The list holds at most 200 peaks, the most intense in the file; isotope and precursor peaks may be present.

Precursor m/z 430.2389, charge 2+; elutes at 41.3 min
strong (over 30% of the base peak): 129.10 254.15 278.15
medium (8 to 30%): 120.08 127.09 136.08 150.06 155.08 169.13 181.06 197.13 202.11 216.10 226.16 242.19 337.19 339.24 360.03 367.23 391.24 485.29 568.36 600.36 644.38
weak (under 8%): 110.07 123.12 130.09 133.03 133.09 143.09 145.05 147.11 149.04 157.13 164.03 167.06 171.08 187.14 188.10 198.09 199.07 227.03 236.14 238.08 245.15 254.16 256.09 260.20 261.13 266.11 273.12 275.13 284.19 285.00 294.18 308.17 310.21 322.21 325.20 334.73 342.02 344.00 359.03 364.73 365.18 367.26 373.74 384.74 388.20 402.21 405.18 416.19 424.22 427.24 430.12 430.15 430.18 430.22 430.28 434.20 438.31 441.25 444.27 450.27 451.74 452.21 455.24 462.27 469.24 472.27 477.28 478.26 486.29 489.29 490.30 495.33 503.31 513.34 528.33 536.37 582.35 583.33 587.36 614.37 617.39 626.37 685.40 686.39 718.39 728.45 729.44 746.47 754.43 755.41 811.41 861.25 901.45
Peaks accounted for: y1 (150.06) | a2 (188.10) | b2-18 (198.09) | b2-17 (199.07) | b2 (216.10) | b3-17 (256.09) | y2-17 (261.13) | b3 (273.12) | y2 (278.15) | y5^2 (294.18) | y3 (391.24) | a5 (441.25) | b5-17 (452.21) | b5 (469.24) | y5 (587.36) | y6 (644.38) | y7-17 (755.41)
Peptide call: SQGPVLKM
Certainty: 0.99
Lower-ranked matches: -
PTMs: none; Formula: C37H66N10O11S; Calculated mass: 858.4633 Da; Error: -0.1 ppm; Intensity explained: 18%; Bond coverage: 5 of 7; From protein: Pro-interleukin-16 (IL16, Q14005); Residues: 952-959; Organism: Homo sapiens; Precursor neutral mass: 858.463 Da; Residues the ladder does not order: S1-Q2, P4-V5

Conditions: The biological source of the sample is Homo sapiens. Experimental condition: material: lung tumor tissue; clinical group: non-small cell lung carcinoma; extract: MHC class I immunoprecipitation (W6/32), eluted peptides. Prep note: protease digestion skipped. Acquisition was done on orbitrap.